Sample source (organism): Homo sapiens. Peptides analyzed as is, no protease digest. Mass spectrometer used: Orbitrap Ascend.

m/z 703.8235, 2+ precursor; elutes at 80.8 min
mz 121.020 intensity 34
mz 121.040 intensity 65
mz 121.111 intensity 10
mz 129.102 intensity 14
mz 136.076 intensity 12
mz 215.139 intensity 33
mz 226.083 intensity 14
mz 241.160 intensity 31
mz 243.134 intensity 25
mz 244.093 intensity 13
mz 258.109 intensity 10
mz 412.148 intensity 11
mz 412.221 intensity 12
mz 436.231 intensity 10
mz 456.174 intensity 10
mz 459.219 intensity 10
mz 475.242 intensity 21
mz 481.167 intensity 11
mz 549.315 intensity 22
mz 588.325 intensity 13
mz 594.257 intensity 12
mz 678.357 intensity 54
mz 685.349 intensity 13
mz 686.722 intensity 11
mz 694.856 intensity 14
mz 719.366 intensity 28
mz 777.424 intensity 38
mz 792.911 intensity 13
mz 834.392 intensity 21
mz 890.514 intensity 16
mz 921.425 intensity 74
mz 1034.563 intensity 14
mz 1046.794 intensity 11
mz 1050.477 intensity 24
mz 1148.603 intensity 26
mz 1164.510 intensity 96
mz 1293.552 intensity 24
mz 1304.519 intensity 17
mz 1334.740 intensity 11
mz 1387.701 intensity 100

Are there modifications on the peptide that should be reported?
None to report.

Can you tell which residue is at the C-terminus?
It is tryptophan (W).

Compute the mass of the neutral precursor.
1405.632 Da, calculated as (m/z − 1.00728) × 2.

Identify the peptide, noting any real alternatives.
IENESDMIRNW (confident)

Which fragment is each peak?
215.14 → a2
243.13 → b2
475.24 → y3
588.33 → y4
719.37 → y5
834.39 → y6
921.43 → y7
1050.48 → y8
1164.51 → y9
1293.55 → y10
Probable second peptide in the scan: QENGSLVEIRNF, charge 2, m/z 703.36; its peaks: b2 258.11, y3 436.23, y4 549.32, y5 678.36, y6 777.42, y7 890.51, y9 1034.56, y10 1148.60